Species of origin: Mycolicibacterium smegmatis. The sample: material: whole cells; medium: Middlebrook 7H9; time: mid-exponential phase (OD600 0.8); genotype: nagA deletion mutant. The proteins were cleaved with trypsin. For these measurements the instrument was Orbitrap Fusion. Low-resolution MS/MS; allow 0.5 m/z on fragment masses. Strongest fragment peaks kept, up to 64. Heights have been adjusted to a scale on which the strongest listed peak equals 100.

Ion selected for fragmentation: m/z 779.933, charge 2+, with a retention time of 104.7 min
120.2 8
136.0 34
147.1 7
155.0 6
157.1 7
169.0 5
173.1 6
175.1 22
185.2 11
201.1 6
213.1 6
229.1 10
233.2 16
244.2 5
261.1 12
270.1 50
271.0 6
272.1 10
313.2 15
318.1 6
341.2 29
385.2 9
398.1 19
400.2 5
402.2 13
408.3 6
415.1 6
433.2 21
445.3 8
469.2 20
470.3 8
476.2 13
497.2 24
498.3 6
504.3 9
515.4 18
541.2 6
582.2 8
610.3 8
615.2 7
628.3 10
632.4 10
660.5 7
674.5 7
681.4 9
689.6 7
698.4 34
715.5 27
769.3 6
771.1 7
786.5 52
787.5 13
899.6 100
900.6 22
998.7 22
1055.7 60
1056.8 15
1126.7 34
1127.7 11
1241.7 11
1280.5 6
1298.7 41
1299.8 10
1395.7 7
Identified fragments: 175.1 is y1 +R | 402.2 is y3 +LN | 515.4 is y4 +L | 628.3 is y5 +L | 715.5 is y6 +S | 786.5 is y7 +A | 899.6 is y8 +L | 998.7 is y9 +V | 1055.7 is y10 +G | 1126.7 is y11 +A | 1241.7 is y12 +D | 1298.7 is y13 +G | 1395.7 is y14 +P | 261.1 is b2 +YP | 318.1 is b3 +G | 433.2 is b4 +D | 504.3 is b5 +A | 660.5 is b7 +GV | 157.1 is y1-H2O | 272.1 is y2-NH3 | 385.2 is y3-NH3 | 689.6 is y14-H2O++ | 415.1 is b4-H2O | 233.2 is a2 | 476.2 is a5 | 698.4 is y14++ or y6-NH3 | 771.1 is prec-H2O++ | 787.5 is y7 isotope | 900.6 is y8 isotope | 1056.8 is y10 isotope | 1127.7 is y11 isotope | 1299.8 is y13 isotope
Peptide call: YPGDAGVLASLLLNR (prob. 99%)
Mods: none | Theoretical neutral mass: 1557.8515 Da | Backbone bonds with an ion: 13 of 14 | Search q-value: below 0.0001 | Taxon: Mycolicibacterium smegmatis | Measured neutral mass: 1557.851 Da | Order not fixed by the main ion series: L13-N14